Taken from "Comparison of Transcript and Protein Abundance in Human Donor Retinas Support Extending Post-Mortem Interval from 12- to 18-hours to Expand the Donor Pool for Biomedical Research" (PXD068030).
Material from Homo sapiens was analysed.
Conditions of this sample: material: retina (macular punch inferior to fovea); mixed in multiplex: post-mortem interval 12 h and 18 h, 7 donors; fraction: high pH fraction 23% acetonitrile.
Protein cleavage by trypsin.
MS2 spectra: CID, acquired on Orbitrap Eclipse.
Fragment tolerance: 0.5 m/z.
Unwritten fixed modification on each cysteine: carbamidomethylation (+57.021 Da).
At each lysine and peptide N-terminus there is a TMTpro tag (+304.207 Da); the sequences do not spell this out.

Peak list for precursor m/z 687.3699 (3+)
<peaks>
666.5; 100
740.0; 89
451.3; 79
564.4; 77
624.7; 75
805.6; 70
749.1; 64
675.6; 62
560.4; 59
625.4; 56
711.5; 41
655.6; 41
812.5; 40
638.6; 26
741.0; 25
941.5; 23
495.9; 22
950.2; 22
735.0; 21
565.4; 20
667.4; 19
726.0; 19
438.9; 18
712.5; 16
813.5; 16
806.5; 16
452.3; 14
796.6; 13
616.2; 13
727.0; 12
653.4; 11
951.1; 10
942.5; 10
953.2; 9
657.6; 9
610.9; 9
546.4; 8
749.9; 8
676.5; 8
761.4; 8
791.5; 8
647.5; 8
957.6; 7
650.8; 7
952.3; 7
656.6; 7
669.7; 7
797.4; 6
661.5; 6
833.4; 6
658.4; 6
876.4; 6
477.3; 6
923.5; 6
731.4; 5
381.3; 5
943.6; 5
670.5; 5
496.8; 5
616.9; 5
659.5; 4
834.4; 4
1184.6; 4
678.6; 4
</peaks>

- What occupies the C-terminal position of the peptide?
  Lysine [K].

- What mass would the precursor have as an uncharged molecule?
  2059.088 Da, obtained as 3 × (m/z − 1.00728).

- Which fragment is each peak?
    451.3 y1 +K
  564.4 y2 +L
  711.5 y3 +F
  812.5 y4 +T
  941.5 y5 +E
  1184.6 y7 +NE
  650.8 y8^2+ +D
  477.3 b2 +TA
  761.4 b4 +FH
  381.3 b4^2+
  876.4 b5 +D
  438.9 b5^2+
  495.9 b6^2+ +N
  560.4 b7^2+ +E
  624.7 b8^2+ +E
  675.6 b9^2+ +T
  749.1 b10^2+ +F
  805.6 b11^2+ +L
  923.5 y5-18
  666.5 b9-18^2+
  740.0 b10-18^2+
  796.6 b11-18^2+
  546.4 y2-18 or y11-18^3+
  452.3 y1 isotope
  565.4 y2 isotope
  712.5 y3 isotope
  813.5 y4 isotope
  942.5 y5 isotope

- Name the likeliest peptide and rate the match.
  1. TAFHDNEETFLK [near certain]

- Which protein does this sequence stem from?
  Albumin (ALB, P02768), residues 149 to 160.